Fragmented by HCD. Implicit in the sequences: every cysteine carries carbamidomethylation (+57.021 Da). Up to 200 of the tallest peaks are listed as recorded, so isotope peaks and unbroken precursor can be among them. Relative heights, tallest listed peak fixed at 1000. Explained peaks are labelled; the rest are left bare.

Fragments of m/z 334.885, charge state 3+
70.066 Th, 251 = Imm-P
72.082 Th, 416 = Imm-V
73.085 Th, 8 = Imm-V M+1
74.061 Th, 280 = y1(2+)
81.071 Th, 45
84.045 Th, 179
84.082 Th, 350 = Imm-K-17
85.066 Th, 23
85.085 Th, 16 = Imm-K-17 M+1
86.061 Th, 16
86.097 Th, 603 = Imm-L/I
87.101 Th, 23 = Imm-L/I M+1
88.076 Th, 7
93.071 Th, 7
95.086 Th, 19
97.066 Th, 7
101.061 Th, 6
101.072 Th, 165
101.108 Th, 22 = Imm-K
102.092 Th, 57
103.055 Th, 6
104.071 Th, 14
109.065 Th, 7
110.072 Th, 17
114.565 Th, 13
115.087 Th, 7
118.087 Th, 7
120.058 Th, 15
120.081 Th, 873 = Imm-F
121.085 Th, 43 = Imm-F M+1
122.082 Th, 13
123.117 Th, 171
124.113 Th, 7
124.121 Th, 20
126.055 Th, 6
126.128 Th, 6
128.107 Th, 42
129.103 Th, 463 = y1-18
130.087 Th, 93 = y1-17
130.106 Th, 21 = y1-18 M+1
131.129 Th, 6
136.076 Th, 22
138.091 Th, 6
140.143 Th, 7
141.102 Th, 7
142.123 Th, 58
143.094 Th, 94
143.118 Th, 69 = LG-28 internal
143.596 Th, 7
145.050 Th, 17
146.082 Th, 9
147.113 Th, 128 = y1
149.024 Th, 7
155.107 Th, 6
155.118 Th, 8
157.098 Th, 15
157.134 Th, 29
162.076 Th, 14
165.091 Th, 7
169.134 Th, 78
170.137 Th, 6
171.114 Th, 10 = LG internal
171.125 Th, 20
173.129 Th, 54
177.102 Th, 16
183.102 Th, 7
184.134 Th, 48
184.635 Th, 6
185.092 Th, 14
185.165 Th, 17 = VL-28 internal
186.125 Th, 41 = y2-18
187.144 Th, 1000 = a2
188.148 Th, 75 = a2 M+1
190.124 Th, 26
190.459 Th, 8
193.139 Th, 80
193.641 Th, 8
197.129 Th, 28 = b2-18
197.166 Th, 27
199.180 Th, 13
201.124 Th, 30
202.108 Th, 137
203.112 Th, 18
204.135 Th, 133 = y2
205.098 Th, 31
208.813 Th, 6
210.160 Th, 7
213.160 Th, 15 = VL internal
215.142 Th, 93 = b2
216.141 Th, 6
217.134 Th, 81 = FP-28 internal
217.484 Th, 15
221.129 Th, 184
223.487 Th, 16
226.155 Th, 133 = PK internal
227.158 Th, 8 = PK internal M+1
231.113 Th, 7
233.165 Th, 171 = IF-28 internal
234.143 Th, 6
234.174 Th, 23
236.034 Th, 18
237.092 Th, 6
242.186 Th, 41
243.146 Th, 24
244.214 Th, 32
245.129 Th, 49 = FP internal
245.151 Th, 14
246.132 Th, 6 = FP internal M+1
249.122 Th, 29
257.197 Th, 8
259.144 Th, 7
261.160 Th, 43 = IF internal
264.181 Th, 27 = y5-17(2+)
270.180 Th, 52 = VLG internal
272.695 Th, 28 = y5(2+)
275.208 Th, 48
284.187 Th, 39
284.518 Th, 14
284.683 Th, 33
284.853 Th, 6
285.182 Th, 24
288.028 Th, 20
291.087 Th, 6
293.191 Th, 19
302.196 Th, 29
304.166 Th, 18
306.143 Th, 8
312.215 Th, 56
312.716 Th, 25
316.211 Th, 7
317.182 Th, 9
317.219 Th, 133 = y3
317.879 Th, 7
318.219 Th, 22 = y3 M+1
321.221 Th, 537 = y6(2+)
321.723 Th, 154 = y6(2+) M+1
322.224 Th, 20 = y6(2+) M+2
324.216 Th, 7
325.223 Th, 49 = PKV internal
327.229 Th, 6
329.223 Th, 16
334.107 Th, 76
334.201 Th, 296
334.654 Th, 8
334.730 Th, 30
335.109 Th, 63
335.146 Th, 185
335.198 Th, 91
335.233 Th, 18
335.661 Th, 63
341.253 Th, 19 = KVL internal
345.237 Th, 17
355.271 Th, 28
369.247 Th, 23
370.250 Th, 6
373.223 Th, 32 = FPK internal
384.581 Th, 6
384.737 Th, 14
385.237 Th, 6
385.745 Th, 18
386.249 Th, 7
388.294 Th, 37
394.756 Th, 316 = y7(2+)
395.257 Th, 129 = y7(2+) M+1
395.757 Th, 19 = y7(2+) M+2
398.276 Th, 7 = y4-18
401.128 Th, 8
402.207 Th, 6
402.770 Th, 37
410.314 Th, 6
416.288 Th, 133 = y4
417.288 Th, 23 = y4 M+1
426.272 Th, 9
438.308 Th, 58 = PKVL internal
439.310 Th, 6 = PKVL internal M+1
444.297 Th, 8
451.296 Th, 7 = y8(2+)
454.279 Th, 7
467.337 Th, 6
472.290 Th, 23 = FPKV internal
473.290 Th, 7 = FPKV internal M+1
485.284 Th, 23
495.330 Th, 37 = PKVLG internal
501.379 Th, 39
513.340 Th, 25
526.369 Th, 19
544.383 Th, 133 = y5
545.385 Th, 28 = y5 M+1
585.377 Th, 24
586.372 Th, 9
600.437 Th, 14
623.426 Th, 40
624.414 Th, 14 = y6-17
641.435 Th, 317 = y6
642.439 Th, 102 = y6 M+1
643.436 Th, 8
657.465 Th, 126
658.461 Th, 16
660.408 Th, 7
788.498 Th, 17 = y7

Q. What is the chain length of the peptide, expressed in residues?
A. Length: 9 residues.

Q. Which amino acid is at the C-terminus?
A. K (lysine).

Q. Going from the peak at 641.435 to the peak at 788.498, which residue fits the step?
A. Between the peaks lies a gap of 147.063, matching phenylalanine (F), for which the residue mass is 147.068.

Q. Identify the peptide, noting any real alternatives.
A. TIFPKVLGK [99%]

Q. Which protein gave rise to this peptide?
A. Polypeptide N-acetylgalactosaminyltransferase 5 (GALNT5, Q7Z7M9), residues 345 to 353.

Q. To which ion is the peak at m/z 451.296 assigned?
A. The peak at m/z 451.296 is the ion y8(2+), which here means the last 8 residues (IFPKVLGK), charge 2+.

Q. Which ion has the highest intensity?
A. That's a2 at m/z 187.144, in other words the first 2 residues (TI), charge 1+, minus CO.